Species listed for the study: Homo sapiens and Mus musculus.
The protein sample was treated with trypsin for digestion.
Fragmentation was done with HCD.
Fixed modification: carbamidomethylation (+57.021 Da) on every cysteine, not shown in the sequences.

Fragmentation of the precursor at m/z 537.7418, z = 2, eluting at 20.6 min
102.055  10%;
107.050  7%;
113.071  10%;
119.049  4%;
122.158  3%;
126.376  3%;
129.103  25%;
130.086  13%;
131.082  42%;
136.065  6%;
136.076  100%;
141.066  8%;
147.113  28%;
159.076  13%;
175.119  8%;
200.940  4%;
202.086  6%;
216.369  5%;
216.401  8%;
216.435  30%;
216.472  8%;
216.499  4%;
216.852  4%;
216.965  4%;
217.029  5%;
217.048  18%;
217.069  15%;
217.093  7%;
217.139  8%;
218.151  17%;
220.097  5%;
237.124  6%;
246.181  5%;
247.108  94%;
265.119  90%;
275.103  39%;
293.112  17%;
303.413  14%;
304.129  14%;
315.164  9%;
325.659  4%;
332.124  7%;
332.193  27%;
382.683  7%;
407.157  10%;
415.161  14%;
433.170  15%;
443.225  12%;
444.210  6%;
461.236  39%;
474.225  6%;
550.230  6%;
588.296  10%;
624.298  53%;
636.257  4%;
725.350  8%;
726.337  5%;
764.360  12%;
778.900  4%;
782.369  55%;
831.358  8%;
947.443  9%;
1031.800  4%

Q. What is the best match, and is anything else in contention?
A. EYGTYENAK
Confidence: 0.99
Not ruled out: none

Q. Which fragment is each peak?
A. imm. Y (136.076), a2 (265.119), y7 (782.369), y5 (624.298), int(GT-CO) (131.082), b2-H2O (275.103), y4 (461.236), y1 (147.113), y3 (332.193), y1-H2O (129.103), y2 (218.151), b2 (293.112), b4-H2O (433.170), y1-NH3 (130.086), int(GT) (159.076), y4-H2O (443.225), y7-H2O (764.360), a1 (102.055), int(YEN) (407.157), y3-NH3 (315.164), int(GT-H2O) (141.066), y6 (725.350), b3-H2O (332.124), y7-H2O++ (382.683), y4-NH3 (444.210)

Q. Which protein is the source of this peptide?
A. Carbonic anhydrase 6 (Ca6, P18761, Mus musculus), residues 144 to 152; number of other genes with the same peptide: 1.